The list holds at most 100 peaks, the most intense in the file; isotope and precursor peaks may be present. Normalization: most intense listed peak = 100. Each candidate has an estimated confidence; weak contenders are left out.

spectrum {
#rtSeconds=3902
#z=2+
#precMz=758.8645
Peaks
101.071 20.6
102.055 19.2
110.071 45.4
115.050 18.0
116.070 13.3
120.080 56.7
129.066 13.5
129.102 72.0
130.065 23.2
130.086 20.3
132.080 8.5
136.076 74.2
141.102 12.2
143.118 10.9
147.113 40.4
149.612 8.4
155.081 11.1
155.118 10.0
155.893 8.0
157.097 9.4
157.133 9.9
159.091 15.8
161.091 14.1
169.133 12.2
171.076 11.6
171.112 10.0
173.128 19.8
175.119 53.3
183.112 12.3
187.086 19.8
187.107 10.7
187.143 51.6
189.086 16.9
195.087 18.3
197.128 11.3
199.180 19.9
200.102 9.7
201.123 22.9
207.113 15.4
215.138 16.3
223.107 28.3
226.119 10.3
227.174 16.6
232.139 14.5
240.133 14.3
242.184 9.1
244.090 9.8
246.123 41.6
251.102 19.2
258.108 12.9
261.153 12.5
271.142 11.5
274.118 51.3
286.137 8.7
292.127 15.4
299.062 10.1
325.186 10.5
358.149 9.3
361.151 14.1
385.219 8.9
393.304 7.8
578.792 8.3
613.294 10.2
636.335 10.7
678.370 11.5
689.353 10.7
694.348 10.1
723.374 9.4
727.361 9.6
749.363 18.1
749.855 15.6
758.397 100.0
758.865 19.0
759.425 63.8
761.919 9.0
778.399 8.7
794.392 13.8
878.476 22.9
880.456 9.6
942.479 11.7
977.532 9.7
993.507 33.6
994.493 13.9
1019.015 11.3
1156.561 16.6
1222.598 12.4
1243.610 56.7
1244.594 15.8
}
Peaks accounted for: 175.119 -> y1 | 678.370 -> y4 | 878.476 -> y6 | 993.507 -> y7 | 578.792 -> y8++ | 1243.610 -> y9 | 274.118 -> b2 | 361.151 -> b3 | 246.123 -> a2 | 749.855 -> parent-H2O++ | 758.865 -> parent++ | 120.080 -> F immonium | 136.076 -> Y immonium | 159.091 -> W immonium
Best match: SWSYDSLK[GG]NFR
Est. probability: 98%
Mods: a diglycine remnant of ubiquitin on K8; Calculated monoisotopic mass: 1515.7106 Da; Matched intensity: 27%; Measured neutral mass: 1515.714 Da; Residues the ladder does not order: S1-W2, S6-L7, K8-F10

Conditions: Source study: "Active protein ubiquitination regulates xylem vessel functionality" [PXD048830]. The sample derives from Arabidopsis thaliana. Sample details: material: seedling; treatment: dexamethasone (DEX); dose: 10 uM; time: 6 h; medium: Murashige and Skoog medium; extract: ubiquitin remnant (K-ε-GG) peptide immunoprecipitation. Cleavage enzyme: trypsin. These are HCD spectra acquired on Q Exactive Plus.